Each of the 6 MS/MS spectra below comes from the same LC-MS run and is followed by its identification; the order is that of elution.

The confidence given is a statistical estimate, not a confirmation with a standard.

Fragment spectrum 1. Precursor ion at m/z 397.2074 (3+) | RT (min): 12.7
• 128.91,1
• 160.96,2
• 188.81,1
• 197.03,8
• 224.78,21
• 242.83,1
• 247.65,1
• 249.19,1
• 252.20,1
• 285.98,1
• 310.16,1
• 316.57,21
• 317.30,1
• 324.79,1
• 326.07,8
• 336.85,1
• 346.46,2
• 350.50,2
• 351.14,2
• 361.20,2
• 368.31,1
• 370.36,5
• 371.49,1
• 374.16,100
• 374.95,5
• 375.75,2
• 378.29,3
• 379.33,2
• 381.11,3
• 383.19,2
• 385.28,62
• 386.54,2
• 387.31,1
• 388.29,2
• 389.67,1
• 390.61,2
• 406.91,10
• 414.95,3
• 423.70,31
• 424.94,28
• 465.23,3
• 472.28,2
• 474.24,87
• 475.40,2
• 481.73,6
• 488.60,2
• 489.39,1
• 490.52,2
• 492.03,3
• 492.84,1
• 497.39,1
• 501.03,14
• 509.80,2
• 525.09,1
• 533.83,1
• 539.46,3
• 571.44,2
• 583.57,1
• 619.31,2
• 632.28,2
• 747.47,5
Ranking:
1. EITVDEEARK (0.99)
Ion assignments: y3 or y6 2+ (374.16) | y8 2+ (474.24) | y7 2+ (423.70) | y5 2+ or y8 3+ (316.57) | y6 (747.47) | y8-H2O 2+ (465.23)

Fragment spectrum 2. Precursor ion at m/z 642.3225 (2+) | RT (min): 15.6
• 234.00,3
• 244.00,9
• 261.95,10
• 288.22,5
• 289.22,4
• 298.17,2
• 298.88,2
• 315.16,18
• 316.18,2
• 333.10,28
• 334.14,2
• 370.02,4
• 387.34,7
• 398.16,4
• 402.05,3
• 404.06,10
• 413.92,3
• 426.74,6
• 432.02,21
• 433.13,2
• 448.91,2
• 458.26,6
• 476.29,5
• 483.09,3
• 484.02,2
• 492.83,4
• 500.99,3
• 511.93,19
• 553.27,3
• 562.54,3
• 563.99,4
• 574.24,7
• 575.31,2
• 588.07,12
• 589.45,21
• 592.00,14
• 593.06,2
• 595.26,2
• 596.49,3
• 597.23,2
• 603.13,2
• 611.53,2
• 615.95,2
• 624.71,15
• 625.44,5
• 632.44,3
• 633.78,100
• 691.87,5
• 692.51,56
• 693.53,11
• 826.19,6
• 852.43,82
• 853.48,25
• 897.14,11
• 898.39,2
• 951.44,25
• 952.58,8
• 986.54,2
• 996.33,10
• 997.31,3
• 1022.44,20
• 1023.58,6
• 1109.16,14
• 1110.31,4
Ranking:
1. C(+57.02)TAVC(+57.02)PHAVIR (0.99)
Ion assignments: y7 (852.43) | y6 (692.51) | b3 (333.10) | y8 (951.44) | y7 isotope (853.48) | b4 (432.02) | y9 (1022.44) | y9 2+ (511.93) | b3-H2O (315.16) | b5 (592.00) | y6 isotope (693.53) | b8 (897.14) | b2 (261.95) | b9 (996.33) | a4 (404.06) | b2-H2O (244.00) | y8 isotope (952.58) | y3 (387.34) | b5-H2O (574.24) | b7 (826.19) | y7 2+ (426.74) | y4 (458.26) | y9 isotope (1023.58) | y2 (288.22) | y8 2+ (476.29) | b9 isotope (997.31) | a2 (234.00) | y5 2+ (298.17) | b4 isotope (433.13) | b5-H2O isotope (575.31) | b5 isotope (593.06) | y5 (595.26)

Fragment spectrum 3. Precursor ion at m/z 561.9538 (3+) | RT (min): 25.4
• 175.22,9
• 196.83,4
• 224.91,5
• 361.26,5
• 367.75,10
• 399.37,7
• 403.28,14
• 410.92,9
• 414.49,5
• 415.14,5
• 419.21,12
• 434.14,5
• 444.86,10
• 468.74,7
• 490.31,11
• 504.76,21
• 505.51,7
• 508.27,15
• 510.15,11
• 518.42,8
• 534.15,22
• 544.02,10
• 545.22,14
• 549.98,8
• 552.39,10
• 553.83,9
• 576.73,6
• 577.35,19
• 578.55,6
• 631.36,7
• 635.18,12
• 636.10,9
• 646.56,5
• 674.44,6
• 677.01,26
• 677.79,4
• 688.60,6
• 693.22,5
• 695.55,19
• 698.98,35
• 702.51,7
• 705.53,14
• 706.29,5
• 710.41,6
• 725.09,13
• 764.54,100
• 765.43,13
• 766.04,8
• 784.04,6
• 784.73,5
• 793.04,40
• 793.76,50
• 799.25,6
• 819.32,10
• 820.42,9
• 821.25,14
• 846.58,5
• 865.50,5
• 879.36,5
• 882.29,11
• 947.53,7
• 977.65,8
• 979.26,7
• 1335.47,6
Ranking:
1. VGMGKDLYDQYPVAK (0.99)
Ion assignments: y13 2+ (764.54) | y14 2+ (793.04) | y12 2+ (698.98) | y5 (577.35) | y6 (705.53) | b10-H2O 2+ (545.22) | b13-H2O 2+ (725.09) | y13 3+ (510.15) | b9 2+ (490.31) | y7 2+ (410.92) | b9 (979.26) | y14-H2O 2+ (784.04)

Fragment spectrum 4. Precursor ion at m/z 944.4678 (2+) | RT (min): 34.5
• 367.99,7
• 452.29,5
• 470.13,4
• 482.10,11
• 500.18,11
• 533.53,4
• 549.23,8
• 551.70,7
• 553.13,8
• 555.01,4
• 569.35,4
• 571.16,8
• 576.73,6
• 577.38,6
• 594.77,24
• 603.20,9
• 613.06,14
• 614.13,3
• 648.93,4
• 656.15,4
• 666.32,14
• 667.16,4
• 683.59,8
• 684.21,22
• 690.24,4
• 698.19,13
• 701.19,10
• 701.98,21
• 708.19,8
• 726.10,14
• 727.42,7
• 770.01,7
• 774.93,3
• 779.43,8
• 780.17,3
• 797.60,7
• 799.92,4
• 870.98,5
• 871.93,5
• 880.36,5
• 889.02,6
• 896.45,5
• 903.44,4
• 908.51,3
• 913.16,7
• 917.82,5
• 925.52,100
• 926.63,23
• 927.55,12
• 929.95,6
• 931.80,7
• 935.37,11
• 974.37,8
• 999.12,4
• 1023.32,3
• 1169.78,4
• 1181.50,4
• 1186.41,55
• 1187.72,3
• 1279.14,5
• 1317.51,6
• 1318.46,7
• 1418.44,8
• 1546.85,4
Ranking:
1. QVIETMPDGPINMVDTK (0.90)
Ion assignments: y11 (1186.41) | b6-H2O (684.21) | precursor-H2O 2+ (935.37) | y13-H2O 2+ or y13-NH3 2+ (701.19) | b5-H2O (553.13) | y9 (974.37) | y13 (1418.44) | b5 (571.16) | y12 (1317.51) | y16 2+ (880.36) | y6-NH3 (690.24) | b11 (1181.50) | b4 (470.13)

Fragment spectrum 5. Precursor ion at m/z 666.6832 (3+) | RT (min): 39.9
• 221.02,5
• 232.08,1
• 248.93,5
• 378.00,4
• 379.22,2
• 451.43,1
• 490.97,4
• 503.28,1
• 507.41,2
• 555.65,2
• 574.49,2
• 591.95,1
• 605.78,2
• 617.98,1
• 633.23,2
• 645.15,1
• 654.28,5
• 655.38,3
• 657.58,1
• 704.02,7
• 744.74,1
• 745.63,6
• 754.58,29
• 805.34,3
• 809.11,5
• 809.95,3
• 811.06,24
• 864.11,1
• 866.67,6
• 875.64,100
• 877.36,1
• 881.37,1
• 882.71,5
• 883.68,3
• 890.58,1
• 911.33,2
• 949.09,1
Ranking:
1. TFEITATDDAKPMVLAFK (0.90)
Ion assignments: y16 2+ (875.64) | y14 2+ (754.58) | y15 2+ (811.06) | y13 2+ (704.02) | b2 (248.93) | a2 (221.02) | b3 (378.00) | b4 (490.97) | y7 (805.34)

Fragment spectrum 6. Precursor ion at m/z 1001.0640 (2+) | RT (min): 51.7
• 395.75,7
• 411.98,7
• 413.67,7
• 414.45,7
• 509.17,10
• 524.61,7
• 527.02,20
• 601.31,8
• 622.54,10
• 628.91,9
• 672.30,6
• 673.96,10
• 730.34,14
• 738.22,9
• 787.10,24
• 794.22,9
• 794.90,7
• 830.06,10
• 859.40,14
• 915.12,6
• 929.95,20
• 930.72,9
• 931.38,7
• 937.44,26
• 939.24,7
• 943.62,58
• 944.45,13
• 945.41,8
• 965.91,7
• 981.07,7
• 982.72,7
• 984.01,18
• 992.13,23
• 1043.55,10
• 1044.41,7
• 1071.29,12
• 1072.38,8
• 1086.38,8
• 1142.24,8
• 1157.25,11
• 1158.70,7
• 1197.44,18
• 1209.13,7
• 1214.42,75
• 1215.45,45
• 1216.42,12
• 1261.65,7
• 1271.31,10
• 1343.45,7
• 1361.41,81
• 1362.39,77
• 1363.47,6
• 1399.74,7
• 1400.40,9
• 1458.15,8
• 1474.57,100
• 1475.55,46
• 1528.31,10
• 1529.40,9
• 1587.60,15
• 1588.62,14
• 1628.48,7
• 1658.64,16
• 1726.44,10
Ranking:
1. DGGLAILFGNLAEEGAVVKK (0.90)
Ion assignments: y14 (1474.57) | y13 (1361.41) | y13 isotope (1362.39) | y12 (1214.42) | y19 2+ (943.62) | y14 isotope (1475.55) | y12 isotope (1215.45) | b8 (787.10) | precursor-H2O 2+ (992.13) | b6 (527.02) | y12-NH3 (1197.44) | y16 (1658.64) | y15 (1587.60) | y7 (730.34) | y8 (859.40) | y15 isotope (1588.62) | b11 (1071.29) | y11 (1157.25) | b6-H2O (509.17) | y10 (1043.55) | b13 (1271.31) | b18 (1726.44) | b16 (1528.31) | y16 2+ (830.06) | y15 2+ (794.22) | b16 isotope (1529.40) | b14 (1400.40) | y6 (601.31) | b12 (1142.24) | b11 isotope (1072.38) | y10 isotope (1044.41) | b5-H2O (395.75) | y13-H2O (1343.45) | y18 2+ (915.12) | y13-H2O 2+ (672.30)

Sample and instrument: The sample comes from Akkermansia muciniphila ATCC BAA-835. The study asks whether Akkermansia muciniphila can grow on human milk and degrade human milk oligosaccharides using its mucin-degrading enzymes. Label-free proteomics compared cells grown in basal medium with purified mucin (15 h) against cells grown with 10% human milk (48 h), with 4 biological replicates each and each gel lane cut into three slices. Cell pellets lysed in SDS/DTT buffer by sonication; 40 µg protein run on a Bis-Tris gel, each lane cut into 3 slices, in-gel trypsin digestion; nLC-MS/MS on LTQ-Orbitrap XL, MaxQuant label-free quantification. Recorded for this sample: strain: Muc T (ATCC BAA-835); material: cells; genotype: wild type; medium: basal medium with 0.5% purified mucin; time: 15 h. Digestion of the proteins employed trypsin. For these spectra the fragmentation method was CID. Low-resolution MS/MS; allow 0.5 m/z on fragment masses.